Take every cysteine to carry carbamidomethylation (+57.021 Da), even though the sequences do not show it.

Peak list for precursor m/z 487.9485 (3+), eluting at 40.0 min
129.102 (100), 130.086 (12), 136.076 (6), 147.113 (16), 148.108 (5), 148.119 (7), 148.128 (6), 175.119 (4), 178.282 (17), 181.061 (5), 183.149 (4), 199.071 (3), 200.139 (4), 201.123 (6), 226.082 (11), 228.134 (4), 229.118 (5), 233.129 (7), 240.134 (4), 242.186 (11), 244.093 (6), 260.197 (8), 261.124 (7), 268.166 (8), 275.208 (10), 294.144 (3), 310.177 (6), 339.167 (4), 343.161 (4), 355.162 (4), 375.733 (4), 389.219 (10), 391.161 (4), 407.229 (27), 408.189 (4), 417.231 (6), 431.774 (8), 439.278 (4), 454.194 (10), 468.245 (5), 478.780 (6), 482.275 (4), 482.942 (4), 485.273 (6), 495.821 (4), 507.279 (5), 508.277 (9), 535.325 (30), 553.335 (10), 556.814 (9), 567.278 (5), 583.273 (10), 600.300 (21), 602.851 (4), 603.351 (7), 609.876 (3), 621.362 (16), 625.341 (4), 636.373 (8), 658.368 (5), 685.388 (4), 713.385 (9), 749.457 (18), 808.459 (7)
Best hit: KENLDLKLTPYK, 99%
Elemental formula: C67H112N16O20; Backbone bonds with an ion: 9 of 11; Organism: Homo sapiens; Precursor neutral mass: 1460.824 Da
Explained peaks: y1 at 147.113, y2 at 310.177, y3 at 407.229, y4 at 508.277, y5 at 621.362, y6 at 749.457, y7++ at 431.774, y10++ at 602.851, b4 at 485.273, b5 at 600.300, b6 at 713.385, b11++ at 658.368, y1-H2O at 129.102, y1-NH3 at 130.086, y3-H2O at 389.219, y5-H2O at 603.351, b2-H2O at 240.134, b3-NH3 at 355.162, b4-NH3 at 468.245, b5-NH3 at 583.273, a6 at 685.388, prec-NH3+++ at 482.275, int. NLD at 343.161, imm. Y at 136.076

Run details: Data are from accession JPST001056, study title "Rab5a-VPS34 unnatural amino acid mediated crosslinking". The sample was prepared from Homo sapiens. Sample details: material: SDS-PAGE gel band of crosslinked product (~126 kDa); treatment: crosslinking with Rab5a(Q79L)-GTP carrying BrCO6K at position 84; crosslinking partner: VPS34 complex II. The protease used was trypsin. The instrument was Orbitrap Fusion Lumos.